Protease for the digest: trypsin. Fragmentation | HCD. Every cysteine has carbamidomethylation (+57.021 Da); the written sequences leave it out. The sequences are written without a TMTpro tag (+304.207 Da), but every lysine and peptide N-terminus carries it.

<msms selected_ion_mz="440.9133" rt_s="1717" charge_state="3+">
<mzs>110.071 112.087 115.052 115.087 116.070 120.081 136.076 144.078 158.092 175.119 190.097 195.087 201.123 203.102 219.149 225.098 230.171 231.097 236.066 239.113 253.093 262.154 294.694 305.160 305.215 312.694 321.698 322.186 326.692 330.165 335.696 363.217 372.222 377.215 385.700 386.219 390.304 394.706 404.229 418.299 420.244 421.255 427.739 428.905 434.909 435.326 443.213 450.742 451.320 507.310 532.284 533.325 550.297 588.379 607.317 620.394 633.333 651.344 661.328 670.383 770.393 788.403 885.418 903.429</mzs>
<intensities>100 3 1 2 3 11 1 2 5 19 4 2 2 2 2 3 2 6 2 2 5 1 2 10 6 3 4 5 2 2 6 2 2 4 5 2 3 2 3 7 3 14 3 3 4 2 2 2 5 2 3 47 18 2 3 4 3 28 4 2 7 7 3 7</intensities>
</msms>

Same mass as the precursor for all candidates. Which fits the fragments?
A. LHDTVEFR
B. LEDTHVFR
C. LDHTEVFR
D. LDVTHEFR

Best fit: C

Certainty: secure, 99%
Peaks accounted for: y1 175.119; y2 322.186; y3 421.255; y4 550.297; y5 651.344; y6 788.403; y6 2+ 394.706; y7 903.429; b1 418.299; b2 533.325; b3 670.383; b3 2+ 335.696; b4 2+ 386.219; b5 2+ 450.742; y1-NH3 158.092; y2-NH3 305.160; y3-NH3 404.229; y4-H2O 532.284; y5-H2O 633.333; y6-H2O 770.393; y6-H2O 2+ 385.700; y7-H2O 885.418; y7-H2O 2+ 443.213; b3-H2O 2+ 326.692; b4-H2O 2+ 377.215; a1 390.304; p-H2O 3+ 434.909; int(TE-CO) 203.102; int(DH-CO) 225.098; int(TE) 231.097; int(HT) 239.113; int(DH) 253.093; int(TEV) 330.165; immonium H 110.071; immonium R-NH3 112.087; immonium F 120.081; cleaved tag 305.215